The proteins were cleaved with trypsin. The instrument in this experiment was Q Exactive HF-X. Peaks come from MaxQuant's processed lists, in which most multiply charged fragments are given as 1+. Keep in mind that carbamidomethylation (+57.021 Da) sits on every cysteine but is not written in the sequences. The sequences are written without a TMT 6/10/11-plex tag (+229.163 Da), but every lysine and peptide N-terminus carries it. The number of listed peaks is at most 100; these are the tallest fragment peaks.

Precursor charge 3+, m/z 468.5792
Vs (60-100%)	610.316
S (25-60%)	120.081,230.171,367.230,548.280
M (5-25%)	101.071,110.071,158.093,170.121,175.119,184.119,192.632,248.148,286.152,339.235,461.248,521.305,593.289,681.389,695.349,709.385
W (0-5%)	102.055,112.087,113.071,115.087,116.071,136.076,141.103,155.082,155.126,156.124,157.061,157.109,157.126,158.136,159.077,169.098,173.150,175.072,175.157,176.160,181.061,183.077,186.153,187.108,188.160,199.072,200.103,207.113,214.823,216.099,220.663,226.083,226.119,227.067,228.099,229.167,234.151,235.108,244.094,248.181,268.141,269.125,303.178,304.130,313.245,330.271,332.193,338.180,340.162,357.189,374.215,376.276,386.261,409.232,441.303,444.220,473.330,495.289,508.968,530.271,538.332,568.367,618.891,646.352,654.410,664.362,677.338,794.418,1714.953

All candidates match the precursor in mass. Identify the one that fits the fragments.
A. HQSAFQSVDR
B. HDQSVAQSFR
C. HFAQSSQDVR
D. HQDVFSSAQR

The answer is D.

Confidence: firm, 99%
Peaks accounted for: 175.119: y1; 303.178: y2; 374.215: y3; 461.248: y4; 548.280: y5; 695.349: y6; 794.418: y7; 367.230: b1; 184.119: b1 2+; 495.289: b2; 248.148: b2 2+; 610.316: b3; 709.385: b4; 157.109: y1-H2O; 158.093: y1-NH3; 286.152: y2-NH3; 357.189: y3-NH3; 444.220: y4-NH3; 530.271: y5-H2O; 677.338: y6-H2O; 593.289: b3-NH3; 339.235: a1; 681.389: a4; 157.061: SS-H2O internal; 159.077: SA internal; 175.072: SS internal; 200.103: AQ internal; 207.113: FS-CO internal; 216.099: QD-CO internal; 235.108: FS internal; 244.094: QD internal; 101.071: immonium Q; 110.071: immonium H; 112.087: immonium R-NH3; 120.081: immonium F; 230.171: intact tag